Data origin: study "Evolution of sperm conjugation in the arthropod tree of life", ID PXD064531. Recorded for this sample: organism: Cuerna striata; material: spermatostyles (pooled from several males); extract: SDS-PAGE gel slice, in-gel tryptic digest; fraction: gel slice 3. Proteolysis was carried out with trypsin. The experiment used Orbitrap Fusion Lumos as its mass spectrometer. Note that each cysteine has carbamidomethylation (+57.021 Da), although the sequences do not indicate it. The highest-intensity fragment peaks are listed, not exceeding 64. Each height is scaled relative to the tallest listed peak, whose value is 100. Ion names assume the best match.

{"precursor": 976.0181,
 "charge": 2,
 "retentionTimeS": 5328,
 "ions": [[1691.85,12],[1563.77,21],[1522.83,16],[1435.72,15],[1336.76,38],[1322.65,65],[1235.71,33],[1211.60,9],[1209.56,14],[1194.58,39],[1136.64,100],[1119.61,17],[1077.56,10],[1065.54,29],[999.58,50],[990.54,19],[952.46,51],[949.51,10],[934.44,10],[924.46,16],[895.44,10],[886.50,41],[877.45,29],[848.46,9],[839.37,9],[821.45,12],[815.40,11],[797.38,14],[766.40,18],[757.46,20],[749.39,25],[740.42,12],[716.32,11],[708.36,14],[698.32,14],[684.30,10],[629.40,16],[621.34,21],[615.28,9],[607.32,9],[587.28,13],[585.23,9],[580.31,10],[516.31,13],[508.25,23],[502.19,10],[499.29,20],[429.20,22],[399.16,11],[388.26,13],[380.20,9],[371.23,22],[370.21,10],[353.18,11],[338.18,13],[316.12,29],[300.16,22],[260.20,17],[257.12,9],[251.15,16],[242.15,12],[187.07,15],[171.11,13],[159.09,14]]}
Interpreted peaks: 159.09 -> immonium W, 171.11 -> b2, 187.07 -> internal GE, 242.15 -> internal QL, 251.15 -> internal HL, 257.12 -> internal QQ, 260.20 -> y2, 300.16 -> b3, 316.12 -> internal GEE, 338.18 -> internal TVH, 370.21 -> internal QLQ, 371.23 -> y3-NH3, 380.20 -> internal HLE, 388.26 -> y3, 429.20 -> b4, 499.29 -> y4-NH3, 502.19 -> internal GEEW, 508.25 -> internal HLEQ, 516.31 -> y4, 587.28 -> a5, 615.28 -> b5, 629.40 -> y5, 698.32 -> b6-H2O, 716.32 -> b6, 757.46 -> y6, 797.38 -> b7-H2O, 815.40 -> b7, 886.50 -> y7, 924.46 -> a8, 934.44 -> b8-H2O, 952.46 -> b8, 999.58 -> y8, 1065.54 -> b9, 1119.61 -> y9-NH3, 1136.64 -> y9, 1194.58 -> b10, 1235.71 -> y10, 1322.65 -> b11, 1336.76 -> y11, 1435.72 -> b12, 1522.83 -> y12, 1563.77 -> b13, 1691.85 -> b14
Proposed peptide: IGEEWTVHLEQLQQLK (0.99)
Mods: none; Elemental formula: C88H139N23O27; Monoisotopic mass: 1950.0211 Da; Precursor error: +0.3 ppm